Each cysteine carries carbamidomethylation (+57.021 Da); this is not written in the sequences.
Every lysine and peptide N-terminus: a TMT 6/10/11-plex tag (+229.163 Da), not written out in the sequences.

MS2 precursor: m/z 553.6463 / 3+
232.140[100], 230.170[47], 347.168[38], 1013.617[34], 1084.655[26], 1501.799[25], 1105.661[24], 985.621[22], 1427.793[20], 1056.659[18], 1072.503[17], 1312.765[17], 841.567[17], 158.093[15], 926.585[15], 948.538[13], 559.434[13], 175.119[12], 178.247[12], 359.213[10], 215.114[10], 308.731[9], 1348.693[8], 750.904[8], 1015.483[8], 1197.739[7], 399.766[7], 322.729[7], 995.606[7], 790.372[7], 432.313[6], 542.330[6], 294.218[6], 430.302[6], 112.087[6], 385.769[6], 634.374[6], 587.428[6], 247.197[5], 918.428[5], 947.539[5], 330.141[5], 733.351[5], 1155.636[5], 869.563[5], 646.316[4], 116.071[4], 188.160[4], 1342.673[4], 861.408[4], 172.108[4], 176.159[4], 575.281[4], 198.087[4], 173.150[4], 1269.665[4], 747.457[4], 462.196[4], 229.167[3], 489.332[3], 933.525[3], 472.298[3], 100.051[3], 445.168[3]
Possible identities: {"KGPGAGSALDDGR": "99%"}
Elemental formula: C64[13C]8H121N19[15N]2O23
Calculated monoisotopic mass: 1657.9153 Da
Precursor mass error: +1.0 ppm
Backbone bonds with an ion: 12 of 12
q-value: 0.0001
Protein match: AP-2 complex subunit alpha-1 (AP2A1, O95782)
Protein's organism: Homo sapiens
Observed mass: 1657.917 Da
Order not shown by the fragments: none
Interpreted peaks: Imm-R-NH3 = 112.087, y1-NH3 = 158.093, y1 = 175.119, y2-NH3 = 215.114, intact tag = 230.170, y2 = 232.140, b1++ = 294.218, b2++ = 322.729, y3-NH3 = 330.141, y3 = 347.168, b4++ = 399.766, y4-NH3 = 445.168, y4 = 462.196, a1 = 559.434, y5 = 575.281, b1 = 587.428, y6 = 646.316, y7 = 733.351, y8 = 790.372, a5 = 841.567, y9 = 861.408, b5 = 869.563, y10 = 918.428, b6 = 926.585, a7 = 985.621, b7-H2O = 995.606, b7 = 1013.617, y11 = 1015.483, a8 = 1056.659, y12 = 1072.503, b8 = 1084.655, b9 = 1197.739, b10 = 1312.765, b11 = 1427.793

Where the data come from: Source organism: Homo sapiens. Conditions of this sample: material: secretome (cell culture supernatant). Proteins were proteolysed with trypsin. MS/MS acquired on Q Exactive.